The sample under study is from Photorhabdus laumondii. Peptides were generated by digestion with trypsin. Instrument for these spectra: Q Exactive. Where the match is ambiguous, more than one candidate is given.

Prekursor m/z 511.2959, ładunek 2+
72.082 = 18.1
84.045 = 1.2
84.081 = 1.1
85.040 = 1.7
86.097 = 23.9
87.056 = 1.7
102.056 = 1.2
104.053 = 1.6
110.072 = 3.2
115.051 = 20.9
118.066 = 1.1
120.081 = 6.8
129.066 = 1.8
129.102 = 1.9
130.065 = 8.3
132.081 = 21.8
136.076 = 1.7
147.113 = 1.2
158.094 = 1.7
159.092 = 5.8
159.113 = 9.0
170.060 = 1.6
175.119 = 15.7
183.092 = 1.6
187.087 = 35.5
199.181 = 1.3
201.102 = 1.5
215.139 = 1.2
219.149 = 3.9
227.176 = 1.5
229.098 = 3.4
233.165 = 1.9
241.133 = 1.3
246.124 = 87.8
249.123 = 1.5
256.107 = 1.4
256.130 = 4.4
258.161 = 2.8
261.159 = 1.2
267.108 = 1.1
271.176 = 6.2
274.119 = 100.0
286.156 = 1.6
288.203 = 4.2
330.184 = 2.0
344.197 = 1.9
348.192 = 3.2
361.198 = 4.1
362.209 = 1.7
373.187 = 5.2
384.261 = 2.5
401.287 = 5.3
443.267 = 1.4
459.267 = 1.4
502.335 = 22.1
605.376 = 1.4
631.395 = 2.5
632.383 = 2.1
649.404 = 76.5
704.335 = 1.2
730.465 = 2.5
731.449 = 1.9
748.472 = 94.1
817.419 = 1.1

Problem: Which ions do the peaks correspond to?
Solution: {"y(1)": 175.119, "y(2)": 288.203, "y(3)": 401.287, "y(4)": 502.335, "y(5)": 649.404, "y(6)": 748.472, "b(2)": 274.119, "b(3)": 373.187, "y(1)-NH3": 158.094, "y(2)-NH3": 271.176, "y(3)-NH3": 384.261, "y(5)-H2O": 631.395, "y(5)-NH3": 632.383, "y(6)-H2O": 730.465, "y(6)-NH3": 731.449, "y(7)-NH3++": 459.267, "b(2)-H2O": 256.107, "a(2)": 246.124, "int. IL-CO": 199.181, "int. TI": 215.139, "int. IL": 227.176, "int. FT": 249.123, "int. WV-CO": 258.161, "int. WV": 286.156, "int. VFT-H2O": 330.184, "int. FTI-H2O": 344.197, "int. VFT": 348.192, "int. FTI": 362.209, "Imm-V": 72.082, "Imm-L/I": 86.097, "Imm-F": 120.081, "Imm-W": 159.092}

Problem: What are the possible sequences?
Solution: SWVFTILR, probability 99%

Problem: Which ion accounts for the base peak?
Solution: The ion b(2) accounts for m/z 274.119: the first 2 residues (SW), charge 1+.

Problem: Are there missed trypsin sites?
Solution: It has none.

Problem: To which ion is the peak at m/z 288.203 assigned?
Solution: The identity of the m/z 288.203 peak is y(2): the last 2 residues (LR), charge 1+.

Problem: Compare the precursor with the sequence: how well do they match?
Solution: The expected m/z is 511.2951, making the error +1.6 ppm.